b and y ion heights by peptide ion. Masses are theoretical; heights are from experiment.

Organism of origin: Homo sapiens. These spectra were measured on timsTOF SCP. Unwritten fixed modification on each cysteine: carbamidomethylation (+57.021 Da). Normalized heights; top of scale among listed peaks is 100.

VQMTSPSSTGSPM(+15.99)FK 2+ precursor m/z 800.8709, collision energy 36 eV
(1054.487, 100) "y10"
(870.403, 69) "y8"
(1373.608, 48) "y13"
(957.435, 45) "y9"
(359.175, 41) "b3"
(682.323, 39) "y6"
(783.371, 36) "y7"
(1141.519, 32) "y11"
(460.222, 24) "b4"
(1242.567, 8) "y12"

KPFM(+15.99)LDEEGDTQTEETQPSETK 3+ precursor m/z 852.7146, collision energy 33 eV
(704.308, 100) "b12^2+"
(747.334, 90) "y13^2+"
(689.820, 83) "y12^2+"
(934.399, 71) "b16^2+"
(561.288, 67) "y5"
(639.296, 65) "y11^2+"
(919.437, 62) "y8"
(1063.476, 61) "b9"
(998.428, 59) "b17^2+"
(1048.479, 54) "y9"
(575.267, 48) "y10^2+"
(754.832, 46) "b13^2+"
(1006.455, 46) "b8"
(883.875, 42) "b15^2+"
(520.259, 37) "b4"
(689.346, 34) "y6"
(248.160, 33) "y2"
(748.370, 32) "b6"
(819.354, 32) "b14^2+"
(1149.527, 32) "y10"
(790.394, 31) "y7"
(1279.551, 30) "b11"
(464.235, 29) "y4"
(1090.470, 27) "b19^2+"
(640.279, 25) "b11^2+"
(877.412, 21) "b7"

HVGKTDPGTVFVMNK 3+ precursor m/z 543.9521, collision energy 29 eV
(319.666, 100) "b6^2+"
(638.326, 100) "b6"
(570.296, 79) "b11^2+"
(396.704, 75) "b8^2+"
(319.670, 70) "y5^2+"
(496.762, 66) "b10^2+"
(491.265, 63) "y4"
(638.333, 60) "y5"
(746.895, 55) "y14^2+"
(496.765, 54) "y9^2+"
(237.135, 52) "b2"
(697.361, 50) "y13^2+"
(735.378, 49) "b7"
(392.196, 41) "y3"
(447.227, 39) "b9^2+"
(261.156, 38) "y2"
(992.516, 34) "b10"
(1139.584, 33) "b11"
(838.449, 31) "y7"
(737.401, 27) "y6"
(523.299, 23) "b5"
(422.251, 15) "b4"
(895.471, 11) "y8"
(992.523, 11) "y9"